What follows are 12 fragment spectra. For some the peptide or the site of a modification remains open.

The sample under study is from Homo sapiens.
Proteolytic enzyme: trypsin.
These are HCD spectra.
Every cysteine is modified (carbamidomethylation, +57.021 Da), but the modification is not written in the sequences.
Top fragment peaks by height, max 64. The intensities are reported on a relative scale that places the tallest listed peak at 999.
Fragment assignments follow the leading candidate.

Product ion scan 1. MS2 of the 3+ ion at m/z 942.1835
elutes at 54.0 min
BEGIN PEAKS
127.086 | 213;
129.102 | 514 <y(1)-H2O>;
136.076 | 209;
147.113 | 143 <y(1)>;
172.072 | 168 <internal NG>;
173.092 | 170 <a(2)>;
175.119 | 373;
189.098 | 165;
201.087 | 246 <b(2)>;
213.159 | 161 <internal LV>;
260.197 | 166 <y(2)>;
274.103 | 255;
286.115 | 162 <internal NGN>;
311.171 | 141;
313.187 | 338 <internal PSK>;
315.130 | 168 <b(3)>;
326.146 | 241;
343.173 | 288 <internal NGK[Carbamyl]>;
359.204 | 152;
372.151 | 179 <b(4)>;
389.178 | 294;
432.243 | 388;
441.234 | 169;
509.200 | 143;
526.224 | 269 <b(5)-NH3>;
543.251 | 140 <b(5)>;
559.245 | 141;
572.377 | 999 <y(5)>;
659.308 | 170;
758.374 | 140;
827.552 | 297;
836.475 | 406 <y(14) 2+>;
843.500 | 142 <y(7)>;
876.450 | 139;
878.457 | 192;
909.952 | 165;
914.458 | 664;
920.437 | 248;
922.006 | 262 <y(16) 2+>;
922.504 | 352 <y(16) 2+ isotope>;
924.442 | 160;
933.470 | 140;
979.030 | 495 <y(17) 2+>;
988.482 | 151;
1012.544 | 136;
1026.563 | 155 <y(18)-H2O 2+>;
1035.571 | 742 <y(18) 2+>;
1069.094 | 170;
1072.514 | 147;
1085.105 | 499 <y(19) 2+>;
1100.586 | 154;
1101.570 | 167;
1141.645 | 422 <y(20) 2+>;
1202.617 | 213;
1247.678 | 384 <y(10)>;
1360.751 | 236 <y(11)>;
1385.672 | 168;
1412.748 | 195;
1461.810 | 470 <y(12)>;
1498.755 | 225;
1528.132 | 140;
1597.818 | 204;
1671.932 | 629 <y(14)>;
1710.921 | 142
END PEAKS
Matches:
1. AENGK[Carbamyl]LVINGNPITIFQERDPSKIK, 98%
Theoretical neutral mass: 2823.5243 Da
Error: +1.5 ppm
Bond coverage: 16 of 24
Residues whose order the peaks leave open: A1-E2, G10-N11, P12-I13, F16-E18, R19-D20, P21-K23

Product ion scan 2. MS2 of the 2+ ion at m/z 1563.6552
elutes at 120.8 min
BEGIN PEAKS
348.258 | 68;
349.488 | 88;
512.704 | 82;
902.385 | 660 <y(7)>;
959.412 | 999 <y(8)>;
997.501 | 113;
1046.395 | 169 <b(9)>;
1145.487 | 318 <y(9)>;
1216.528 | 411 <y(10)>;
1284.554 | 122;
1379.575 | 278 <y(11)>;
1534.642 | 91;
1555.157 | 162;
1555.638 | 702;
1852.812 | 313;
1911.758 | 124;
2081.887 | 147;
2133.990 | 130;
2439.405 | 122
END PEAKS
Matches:
1. GLTCESCHTTQSAQWYAWGPPNMQCR, 60%

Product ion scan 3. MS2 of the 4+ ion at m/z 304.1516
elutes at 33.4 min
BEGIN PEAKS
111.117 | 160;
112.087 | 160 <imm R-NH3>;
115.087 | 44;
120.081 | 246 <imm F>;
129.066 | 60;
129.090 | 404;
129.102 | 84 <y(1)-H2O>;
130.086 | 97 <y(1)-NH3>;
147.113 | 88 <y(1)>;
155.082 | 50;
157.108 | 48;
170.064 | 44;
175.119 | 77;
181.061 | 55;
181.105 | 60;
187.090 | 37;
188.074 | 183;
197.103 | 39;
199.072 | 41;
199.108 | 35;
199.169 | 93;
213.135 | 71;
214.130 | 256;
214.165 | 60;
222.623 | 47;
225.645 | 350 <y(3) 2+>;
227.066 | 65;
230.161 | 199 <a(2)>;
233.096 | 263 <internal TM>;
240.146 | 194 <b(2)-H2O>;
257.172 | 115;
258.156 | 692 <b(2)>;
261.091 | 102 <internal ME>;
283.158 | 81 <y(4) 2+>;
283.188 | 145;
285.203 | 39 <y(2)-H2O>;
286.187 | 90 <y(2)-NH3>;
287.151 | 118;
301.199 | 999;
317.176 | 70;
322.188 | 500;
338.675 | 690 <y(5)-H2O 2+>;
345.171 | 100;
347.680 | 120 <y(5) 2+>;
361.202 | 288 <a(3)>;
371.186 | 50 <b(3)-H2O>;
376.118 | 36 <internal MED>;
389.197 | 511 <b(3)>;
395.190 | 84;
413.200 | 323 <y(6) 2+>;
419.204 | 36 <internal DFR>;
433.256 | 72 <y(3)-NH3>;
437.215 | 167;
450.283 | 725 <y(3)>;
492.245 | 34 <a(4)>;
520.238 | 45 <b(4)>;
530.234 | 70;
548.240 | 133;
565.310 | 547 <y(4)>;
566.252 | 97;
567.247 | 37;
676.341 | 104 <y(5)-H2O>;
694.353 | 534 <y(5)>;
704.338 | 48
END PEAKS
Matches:
1. RTMMEDFRK, 99%
Theoretical neutral mass: 1212.5743 Da
Error: +2.4 ppm
Bond coverage: 6 of 8
Residues whose order the peaks leave open: R1-T2, F7-R8

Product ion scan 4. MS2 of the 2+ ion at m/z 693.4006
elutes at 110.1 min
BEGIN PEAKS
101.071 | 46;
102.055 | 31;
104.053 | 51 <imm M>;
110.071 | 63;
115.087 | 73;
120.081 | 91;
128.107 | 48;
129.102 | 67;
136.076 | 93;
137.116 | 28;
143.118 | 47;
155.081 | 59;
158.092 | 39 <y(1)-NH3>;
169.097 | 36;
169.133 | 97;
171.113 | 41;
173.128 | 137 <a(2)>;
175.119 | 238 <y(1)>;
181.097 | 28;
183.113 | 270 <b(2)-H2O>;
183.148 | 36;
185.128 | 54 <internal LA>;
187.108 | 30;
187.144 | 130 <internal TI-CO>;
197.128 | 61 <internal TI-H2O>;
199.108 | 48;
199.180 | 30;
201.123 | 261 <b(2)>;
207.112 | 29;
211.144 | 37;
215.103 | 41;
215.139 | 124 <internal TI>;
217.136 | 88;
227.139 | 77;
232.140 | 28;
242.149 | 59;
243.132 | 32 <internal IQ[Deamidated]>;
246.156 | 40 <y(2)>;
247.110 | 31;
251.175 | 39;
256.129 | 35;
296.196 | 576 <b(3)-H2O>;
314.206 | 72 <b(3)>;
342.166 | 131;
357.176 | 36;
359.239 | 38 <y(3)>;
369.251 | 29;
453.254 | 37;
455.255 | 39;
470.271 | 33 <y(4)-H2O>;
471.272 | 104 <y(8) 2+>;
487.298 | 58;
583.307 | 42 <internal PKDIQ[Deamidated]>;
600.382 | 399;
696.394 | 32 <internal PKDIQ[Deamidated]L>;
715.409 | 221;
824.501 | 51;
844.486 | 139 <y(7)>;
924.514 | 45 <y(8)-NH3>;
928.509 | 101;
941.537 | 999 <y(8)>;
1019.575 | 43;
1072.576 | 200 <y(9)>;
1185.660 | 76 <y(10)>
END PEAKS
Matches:
1. VTIMPKDIQ[Deamidated]LAR, 90%
Theoretical neutral mass: 1384.7748 Da
Error: +8.5 ppm
Bond coverage: 7 of 11
Residues whose order the peaks leave open: V1-T2, K6-Q9

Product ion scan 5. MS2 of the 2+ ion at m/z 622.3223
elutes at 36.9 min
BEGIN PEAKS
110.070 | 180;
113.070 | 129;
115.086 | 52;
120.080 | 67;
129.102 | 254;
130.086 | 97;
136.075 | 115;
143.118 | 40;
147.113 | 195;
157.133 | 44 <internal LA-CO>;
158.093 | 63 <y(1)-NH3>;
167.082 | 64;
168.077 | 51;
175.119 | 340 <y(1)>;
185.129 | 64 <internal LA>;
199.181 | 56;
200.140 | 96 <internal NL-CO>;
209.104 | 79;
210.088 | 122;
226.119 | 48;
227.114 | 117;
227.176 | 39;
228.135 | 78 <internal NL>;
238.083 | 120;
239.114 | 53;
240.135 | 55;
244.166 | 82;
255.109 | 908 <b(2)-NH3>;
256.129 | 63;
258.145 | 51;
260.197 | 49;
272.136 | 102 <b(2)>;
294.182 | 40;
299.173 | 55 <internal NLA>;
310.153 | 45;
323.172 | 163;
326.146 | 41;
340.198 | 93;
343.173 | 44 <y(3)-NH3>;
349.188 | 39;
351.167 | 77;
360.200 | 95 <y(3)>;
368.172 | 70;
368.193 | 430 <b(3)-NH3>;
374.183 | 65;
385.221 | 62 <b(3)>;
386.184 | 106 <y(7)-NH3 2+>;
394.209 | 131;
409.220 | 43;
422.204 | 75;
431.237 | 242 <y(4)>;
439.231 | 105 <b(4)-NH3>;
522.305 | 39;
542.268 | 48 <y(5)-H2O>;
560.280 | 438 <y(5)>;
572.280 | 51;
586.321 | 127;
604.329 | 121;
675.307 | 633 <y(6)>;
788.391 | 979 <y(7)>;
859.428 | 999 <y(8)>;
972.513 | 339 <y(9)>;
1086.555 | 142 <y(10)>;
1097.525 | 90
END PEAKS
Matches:
1. R[Deamidated]NLALDEAGQR, 99%
Theoretical neutral mass: 1242.6317 Da
Error: -1.3 ppm
Bond coverage: 9 of 10
Residues whose order the peaks leave open: G9-Q10

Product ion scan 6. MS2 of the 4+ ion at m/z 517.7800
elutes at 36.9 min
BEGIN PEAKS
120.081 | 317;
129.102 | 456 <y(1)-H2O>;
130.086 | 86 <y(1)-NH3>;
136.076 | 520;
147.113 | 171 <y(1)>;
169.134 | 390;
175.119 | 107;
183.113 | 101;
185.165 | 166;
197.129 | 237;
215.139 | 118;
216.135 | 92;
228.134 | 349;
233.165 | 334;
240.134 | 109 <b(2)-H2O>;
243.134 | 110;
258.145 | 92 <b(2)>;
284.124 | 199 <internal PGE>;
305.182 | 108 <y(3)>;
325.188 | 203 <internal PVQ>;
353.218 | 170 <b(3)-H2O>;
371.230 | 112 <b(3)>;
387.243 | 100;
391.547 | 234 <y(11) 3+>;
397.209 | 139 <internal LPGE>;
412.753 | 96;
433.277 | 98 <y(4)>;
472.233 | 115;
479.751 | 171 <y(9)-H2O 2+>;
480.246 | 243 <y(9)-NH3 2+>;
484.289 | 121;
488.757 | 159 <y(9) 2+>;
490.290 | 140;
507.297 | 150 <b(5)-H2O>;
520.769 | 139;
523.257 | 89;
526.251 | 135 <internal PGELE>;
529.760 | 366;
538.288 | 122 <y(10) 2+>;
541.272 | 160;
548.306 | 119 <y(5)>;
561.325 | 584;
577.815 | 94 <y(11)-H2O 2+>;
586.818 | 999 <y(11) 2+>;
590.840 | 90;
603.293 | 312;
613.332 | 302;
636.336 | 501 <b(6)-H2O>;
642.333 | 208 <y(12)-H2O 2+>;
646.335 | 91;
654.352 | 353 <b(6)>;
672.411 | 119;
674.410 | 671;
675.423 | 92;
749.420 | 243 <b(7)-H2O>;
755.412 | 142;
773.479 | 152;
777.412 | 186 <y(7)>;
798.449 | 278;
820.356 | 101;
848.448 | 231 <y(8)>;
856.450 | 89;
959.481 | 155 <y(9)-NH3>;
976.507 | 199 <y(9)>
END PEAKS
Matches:
1. EKLPGELEPVQATQN[Deamidated]KTGK, 95%
Theoretical neutral mass: 2067.0848 Da
Error: +2.9 ppm
Bond coverage: 12 of 18
Residues whose order the peaks leave open: E1-K2, P4-E6, L7-E8, T13-Q14, T17-G18

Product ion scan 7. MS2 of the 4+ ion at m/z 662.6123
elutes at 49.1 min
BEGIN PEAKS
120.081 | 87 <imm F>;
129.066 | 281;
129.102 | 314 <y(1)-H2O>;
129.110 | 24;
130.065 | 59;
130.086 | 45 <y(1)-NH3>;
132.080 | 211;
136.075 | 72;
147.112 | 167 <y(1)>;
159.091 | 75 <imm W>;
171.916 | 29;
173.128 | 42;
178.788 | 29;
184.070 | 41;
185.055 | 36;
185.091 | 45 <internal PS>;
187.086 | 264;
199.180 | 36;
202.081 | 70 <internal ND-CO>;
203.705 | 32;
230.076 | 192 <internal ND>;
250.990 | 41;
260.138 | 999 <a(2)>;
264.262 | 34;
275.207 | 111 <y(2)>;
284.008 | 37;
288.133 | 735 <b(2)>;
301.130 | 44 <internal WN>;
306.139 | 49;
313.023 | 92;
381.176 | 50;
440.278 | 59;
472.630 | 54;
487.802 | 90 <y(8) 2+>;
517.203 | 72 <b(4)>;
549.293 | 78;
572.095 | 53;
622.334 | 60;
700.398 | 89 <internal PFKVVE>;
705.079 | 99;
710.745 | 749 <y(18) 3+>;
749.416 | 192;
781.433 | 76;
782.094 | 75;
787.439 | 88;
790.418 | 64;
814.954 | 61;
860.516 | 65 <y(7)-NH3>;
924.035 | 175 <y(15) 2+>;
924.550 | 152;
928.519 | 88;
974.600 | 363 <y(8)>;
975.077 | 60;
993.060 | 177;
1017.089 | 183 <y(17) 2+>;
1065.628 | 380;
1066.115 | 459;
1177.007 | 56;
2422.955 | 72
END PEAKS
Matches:
1. TWNDPSVQQDIKFLPFKVVEKK with an M+1 precursor, 90%
Theoretical neutral mass: 2645.4217 Da
Bond coverage: 7 of 21
Residues whose order the peaks leave open: T1-W2, N3-D4, S6-V7, Q8-L14, P15-E20

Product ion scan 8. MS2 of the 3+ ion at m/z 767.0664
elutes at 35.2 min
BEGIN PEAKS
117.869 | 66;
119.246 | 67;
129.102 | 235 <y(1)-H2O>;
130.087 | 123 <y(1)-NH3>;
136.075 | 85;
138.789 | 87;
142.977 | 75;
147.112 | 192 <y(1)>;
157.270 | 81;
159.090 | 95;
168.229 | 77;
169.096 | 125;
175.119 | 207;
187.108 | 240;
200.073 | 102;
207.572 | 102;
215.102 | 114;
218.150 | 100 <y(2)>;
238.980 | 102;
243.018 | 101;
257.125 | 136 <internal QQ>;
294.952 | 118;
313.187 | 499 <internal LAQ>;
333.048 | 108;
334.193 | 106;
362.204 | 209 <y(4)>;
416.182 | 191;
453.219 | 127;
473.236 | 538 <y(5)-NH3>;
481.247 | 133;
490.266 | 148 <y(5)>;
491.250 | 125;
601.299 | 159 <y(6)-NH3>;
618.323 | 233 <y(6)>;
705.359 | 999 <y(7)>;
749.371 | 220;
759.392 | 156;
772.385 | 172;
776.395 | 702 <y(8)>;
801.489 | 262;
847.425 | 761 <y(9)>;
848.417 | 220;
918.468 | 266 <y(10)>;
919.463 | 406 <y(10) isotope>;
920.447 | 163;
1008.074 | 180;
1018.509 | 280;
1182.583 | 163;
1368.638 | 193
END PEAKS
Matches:
1. DKLAQQQAAAAAAAAAAASQQGSAK with an M+1 precursor, 90%
Theoretical neutral mass: 2297.1724 Da
Bond coverage: 9 of 24
Residues whose order the peaks leave open: D1-A15, G22-S23

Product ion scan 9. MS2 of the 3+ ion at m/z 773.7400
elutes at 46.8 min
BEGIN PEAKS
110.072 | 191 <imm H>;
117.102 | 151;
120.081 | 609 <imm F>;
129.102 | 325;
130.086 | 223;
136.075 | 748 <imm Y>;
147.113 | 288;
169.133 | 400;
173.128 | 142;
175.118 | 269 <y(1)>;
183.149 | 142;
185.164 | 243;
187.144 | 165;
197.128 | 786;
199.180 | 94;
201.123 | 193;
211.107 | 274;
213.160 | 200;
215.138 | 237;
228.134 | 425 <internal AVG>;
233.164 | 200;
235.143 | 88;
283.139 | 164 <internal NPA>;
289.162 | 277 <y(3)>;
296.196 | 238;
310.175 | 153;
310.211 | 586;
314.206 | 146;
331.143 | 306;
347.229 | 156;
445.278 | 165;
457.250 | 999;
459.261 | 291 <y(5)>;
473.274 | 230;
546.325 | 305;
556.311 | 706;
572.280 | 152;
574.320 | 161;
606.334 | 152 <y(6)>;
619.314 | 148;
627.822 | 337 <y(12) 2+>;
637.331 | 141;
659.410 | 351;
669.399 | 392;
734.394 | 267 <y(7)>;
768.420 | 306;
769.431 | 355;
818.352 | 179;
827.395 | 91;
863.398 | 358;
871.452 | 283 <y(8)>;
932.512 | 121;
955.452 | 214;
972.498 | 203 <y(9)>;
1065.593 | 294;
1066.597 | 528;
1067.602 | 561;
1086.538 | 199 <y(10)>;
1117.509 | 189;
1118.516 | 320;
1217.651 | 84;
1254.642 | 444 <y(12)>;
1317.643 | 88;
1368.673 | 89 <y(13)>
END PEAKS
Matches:
1. [Acetyl]-VGLYTIYVNPANTHQFAVGGR, 90%
Theoretical neutral mass: 2318.1808 Da
Error: +7.5 ppm
Bond coverage: 10 of 20
Residues whose order the peaks leave open: V1-V8, P10-A11, A17-V18

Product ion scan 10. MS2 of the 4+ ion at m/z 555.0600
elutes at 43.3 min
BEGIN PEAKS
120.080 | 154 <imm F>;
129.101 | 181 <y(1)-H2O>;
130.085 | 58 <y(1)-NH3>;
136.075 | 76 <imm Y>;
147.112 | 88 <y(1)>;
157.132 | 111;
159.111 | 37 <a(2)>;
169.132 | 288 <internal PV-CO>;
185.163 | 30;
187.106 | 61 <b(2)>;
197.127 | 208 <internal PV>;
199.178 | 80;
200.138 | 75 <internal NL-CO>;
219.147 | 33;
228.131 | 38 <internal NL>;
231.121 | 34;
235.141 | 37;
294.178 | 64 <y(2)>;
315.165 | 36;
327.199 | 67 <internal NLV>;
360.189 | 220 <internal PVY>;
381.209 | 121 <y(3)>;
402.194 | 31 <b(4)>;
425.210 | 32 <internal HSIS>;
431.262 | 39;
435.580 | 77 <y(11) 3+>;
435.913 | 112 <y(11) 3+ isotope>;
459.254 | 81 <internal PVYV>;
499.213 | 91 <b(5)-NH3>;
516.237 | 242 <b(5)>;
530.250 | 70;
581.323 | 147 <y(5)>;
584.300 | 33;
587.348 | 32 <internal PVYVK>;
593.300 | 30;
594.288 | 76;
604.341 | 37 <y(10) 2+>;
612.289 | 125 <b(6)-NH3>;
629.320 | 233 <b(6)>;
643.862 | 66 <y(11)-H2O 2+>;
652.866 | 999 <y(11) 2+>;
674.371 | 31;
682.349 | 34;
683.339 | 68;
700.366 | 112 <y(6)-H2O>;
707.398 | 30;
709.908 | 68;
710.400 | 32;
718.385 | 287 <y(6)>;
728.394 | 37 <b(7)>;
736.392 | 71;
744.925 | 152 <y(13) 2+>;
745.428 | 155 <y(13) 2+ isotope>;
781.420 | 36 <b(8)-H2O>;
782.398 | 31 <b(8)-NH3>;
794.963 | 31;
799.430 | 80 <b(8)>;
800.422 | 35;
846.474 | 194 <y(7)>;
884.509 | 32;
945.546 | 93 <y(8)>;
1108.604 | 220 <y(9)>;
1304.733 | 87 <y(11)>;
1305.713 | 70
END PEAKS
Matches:
1. VSSQNLVAIPVYVKHSISFK with an M+1 precursor, 90%
Theoretical neutral mass: 2215.2365 Da
Bond coverage: 16 of 19
Residues whose order the peaks leave open: V1-S2, S3-Q4, S16-I17

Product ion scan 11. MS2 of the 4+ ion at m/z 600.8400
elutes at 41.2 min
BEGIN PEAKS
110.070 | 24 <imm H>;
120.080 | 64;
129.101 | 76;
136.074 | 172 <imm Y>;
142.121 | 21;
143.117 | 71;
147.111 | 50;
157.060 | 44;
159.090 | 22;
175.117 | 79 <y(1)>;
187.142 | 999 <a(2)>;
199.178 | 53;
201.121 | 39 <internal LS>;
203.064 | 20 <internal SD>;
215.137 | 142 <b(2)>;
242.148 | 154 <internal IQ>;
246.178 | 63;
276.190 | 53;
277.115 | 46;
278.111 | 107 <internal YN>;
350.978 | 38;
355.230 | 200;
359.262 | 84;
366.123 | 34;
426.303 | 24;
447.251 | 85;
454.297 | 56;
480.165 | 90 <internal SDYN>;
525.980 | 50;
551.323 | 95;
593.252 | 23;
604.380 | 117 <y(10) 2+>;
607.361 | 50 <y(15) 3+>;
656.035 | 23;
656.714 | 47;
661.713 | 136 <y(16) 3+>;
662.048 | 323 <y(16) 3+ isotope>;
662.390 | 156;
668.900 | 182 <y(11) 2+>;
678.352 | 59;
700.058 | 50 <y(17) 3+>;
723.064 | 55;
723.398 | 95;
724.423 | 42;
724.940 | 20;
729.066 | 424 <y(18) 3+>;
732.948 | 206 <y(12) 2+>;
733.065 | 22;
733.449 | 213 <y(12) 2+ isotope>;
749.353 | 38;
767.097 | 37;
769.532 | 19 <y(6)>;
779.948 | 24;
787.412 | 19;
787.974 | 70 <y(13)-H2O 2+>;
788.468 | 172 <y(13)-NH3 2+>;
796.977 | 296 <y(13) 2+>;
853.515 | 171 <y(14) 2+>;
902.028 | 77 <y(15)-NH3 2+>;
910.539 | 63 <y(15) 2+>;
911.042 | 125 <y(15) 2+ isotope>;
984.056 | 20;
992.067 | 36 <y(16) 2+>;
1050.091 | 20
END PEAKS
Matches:
1. TLSDYNIQKESTLHLVLRLR with an M+1 precursor, 90%
Theoretical neutral mass: 2398.3332 Da
Bond coverage: 11 of 19
Residues whose order the peaks leave open: T1-L2, S11-H14, L15-L19

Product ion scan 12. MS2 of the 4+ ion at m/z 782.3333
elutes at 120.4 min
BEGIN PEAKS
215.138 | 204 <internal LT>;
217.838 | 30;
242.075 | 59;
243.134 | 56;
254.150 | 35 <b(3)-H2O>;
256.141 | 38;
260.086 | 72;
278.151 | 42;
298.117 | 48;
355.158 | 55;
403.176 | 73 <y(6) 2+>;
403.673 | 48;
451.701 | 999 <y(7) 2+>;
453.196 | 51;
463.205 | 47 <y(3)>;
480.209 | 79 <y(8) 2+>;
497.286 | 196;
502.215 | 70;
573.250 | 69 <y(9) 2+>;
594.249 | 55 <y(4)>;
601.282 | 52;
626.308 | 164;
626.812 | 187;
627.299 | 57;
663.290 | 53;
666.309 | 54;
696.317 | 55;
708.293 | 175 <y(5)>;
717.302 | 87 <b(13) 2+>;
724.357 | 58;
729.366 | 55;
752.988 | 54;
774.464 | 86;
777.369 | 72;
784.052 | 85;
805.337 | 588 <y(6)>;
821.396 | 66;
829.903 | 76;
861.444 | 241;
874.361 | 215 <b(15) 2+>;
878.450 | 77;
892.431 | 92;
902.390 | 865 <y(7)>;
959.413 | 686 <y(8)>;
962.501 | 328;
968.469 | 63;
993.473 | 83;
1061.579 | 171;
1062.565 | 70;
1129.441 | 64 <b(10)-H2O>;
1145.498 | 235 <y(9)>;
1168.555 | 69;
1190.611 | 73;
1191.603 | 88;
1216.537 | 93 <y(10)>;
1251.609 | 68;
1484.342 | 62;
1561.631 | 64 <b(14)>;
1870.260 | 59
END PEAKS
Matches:
1. GLTCESCHTTQSAQWYAWGPPNMQCR, 90%
Theoretical neutral mass: 3125.3001 Da
Error: +1.3 ppm
Bond coverage: 11 of 25
Residues whose order the peaks leave open: G1-A13, Q24-R26